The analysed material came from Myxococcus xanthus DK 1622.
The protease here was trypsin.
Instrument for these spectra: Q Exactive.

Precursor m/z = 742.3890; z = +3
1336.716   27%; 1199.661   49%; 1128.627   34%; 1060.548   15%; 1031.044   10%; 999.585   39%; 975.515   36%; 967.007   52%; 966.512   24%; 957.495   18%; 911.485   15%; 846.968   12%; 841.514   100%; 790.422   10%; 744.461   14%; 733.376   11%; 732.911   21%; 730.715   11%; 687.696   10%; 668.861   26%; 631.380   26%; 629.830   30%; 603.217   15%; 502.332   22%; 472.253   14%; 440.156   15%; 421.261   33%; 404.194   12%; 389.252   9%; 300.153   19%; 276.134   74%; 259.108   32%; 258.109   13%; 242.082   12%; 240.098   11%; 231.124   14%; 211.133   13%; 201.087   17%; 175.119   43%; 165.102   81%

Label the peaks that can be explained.
  175.119 y1 +R
  389.252 y3 +TL
  502.332 y4 +L
  631.380 y5 +E
  744.461 y6 +L
  841.514 y7 +P
  421.261 y7^2
  999.585 y9 +GT
  1128.627 y10 +E
  1199.661 y11 +A
  1336.716 y12 +H
  668.861 y12^2
  732.911 y13^2 +K
  790.422 y14^2 +D
  846.968 y15^2 +L
  911.485 y16^2 +E
  975.515 y17^2 +Q
  276.134 b2 +FQ
  404.194 b3 +Q
  966.512 y17-H2O^2
  967.007 y17-NH3^2
  1031.044 y18-NH3^2
  259.108 b2-NH3
  201.087 AE internal
  240.098 QE-H2O internal
  258.109 QE internal

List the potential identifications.
FQQELDKHAEGTPLELTLR
Probability correct: 99%

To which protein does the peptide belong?
Peptidase, M50A (S2P protease) subfamily (MXAN_2557, Q1D997), residues 264 to 282.